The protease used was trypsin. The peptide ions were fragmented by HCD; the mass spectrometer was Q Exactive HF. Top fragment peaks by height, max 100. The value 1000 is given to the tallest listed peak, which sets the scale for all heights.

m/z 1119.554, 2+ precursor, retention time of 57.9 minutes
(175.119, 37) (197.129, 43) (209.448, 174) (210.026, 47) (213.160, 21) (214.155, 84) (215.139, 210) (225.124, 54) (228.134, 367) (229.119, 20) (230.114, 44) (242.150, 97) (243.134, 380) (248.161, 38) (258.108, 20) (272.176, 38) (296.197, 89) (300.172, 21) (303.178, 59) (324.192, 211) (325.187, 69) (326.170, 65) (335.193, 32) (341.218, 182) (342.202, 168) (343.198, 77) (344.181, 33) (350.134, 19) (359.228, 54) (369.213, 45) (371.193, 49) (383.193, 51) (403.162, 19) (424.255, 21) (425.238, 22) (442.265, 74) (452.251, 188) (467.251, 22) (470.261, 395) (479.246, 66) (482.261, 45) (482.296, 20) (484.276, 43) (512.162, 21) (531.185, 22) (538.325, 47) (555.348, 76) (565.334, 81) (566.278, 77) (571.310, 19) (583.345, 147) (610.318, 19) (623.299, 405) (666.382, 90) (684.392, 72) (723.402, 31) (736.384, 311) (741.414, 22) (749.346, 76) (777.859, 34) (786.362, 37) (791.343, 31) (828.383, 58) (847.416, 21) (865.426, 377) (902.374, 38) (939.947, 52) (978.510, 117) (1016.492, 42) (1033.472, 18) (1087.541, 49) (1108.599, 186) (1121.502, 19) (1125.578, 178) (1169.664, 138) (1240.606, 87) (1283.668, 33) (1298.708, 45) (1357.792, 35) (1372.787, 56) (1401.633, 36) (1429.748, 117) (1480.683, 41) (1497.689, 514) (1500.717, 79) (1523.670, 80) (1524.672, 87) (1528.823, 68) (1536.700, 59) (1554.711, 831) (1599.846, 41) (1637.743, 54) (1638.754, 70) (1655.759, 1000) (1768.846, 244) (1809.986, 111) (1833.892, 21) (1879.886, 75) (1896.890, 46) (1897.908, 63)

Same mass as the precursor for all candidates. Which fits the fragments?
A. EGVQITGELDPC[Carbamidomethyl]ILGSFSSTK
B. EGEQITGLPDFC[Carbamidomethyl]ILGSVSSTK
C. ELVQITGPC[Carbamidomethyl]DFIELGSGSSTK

C, namely ELVQITGPC[Carbamidomethyl]DFIELGSGSSTK. For the b and y ions, the match counts are 2 for A, 2 for B and 24 for C.

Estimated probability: 99%
Marked peaks: 213.160 is int(LV), 214.155 is int(QI-CO), 215.139 is a2+, 225.124 is b2-H2O+, 228.134 is int(VQ), 242.150 is int(QI), 243.134 is b2+, 248.161 is y2+, 324.192 is b3-H2O+, 325.187 is int(QIT-H2O), 335.193 is y3+, 341.218 is int(LVQ), 342.202 is b3+, 343.198 is int(QIT), 369.213 is int(ITGP), 442.265 is a4+, 452.251 is b4-H2O+, 470.261 is b4+, 479.246 is y5+, 555.348 is a5+, 565.334 is b5-H2O+, 566.278 is y6+, 583.345 is b5+, 623.299 is y7+, 666.382 is b6-H2O+, 684.392 is b6+, 723.402 is b7-H2O+, 736.384 is y8+, 741.414 is b7+, 749.346 is y14++, 777.859 is y15++, 828.383 is y16++, 847.416 is y9-H2O+, 865.426 is y9+, 939.947 is y18-H2O++, 978.510 is y10+, 1125.578 is y11+, 1240.606 is y12+, 1497.689 is y14+, 1536.700 is y15-H2O+, 1554.711 is y15+, 1637.743 is y16-H2O+, 1638.754 is y16-H2O+ isotope, 1655.759 is y16+, 1768.846 is y17+, 1879.886 is y18-NH3+, 1896.890 is y18+, 1897.908 is y18+ isotope
Probable second peptide in the scan: TGAVTPLAVMEPVQLAGTTVQR [z=2] - 175.119 is y1+, 230.114 is b3+, 303.178 is y2+, 1169.664 is y11+, 1298.708 is y12+, 1429.748 is y13+, 1528.823 is y14+, 1599.846 is y15+, 1809.986 is y17+